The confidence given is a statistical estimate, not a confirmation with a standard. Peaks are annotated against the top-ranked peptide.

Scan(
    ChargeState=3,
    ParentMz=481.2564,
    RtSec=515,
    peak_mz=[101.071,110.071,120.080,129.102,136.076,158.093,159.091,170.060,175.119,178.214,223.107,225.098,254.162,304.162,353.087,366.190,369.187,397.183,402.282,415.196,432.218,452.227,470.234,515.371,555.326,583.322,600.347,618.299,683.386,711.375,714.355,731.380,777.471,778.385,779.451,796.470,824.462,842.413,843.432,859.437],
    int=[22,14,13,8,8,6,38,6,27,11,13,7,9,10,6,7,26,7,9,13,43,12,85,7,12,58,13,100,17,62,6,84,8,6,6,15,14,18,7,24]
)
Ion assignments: 101.07: Imm-Q, 158.09: y1-NH3, 159.09: Imm-W, 175.12: y1, 254.16: b2, 304.16: y2, 366.19: y5++, 369.19: b3, 415.20: y3-NH3, 432.22: y3, 452.23: b4-H2O, 470.23: b4, 555.33: a5, 583.32: b5, 618.30: y4, 683.39: a6, 711.38: b6, 714.36: y5-NH3, 731.38: y5, 796.47: a7, 824.46: b7, 842.41: y6-NH3, 859.44: y6
Best match: RPDTLQLWQER
Reliability: 99%
PTMs: none | Formula: C63H100N20O19 | Mass error: +0.0 ppm | Explained intensity: 83% | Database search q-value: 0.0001 | Measured neutral mass: 1440.747 Da | Residues the ladder does not order: R1-P2

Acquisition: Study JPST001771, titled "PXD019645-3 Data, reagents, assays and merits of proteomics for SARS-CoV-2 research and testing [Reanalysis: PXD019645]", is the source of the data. Proteins were proteolysed with trypsin. MS/MS acquired on Orbitrap Fusion Lumos.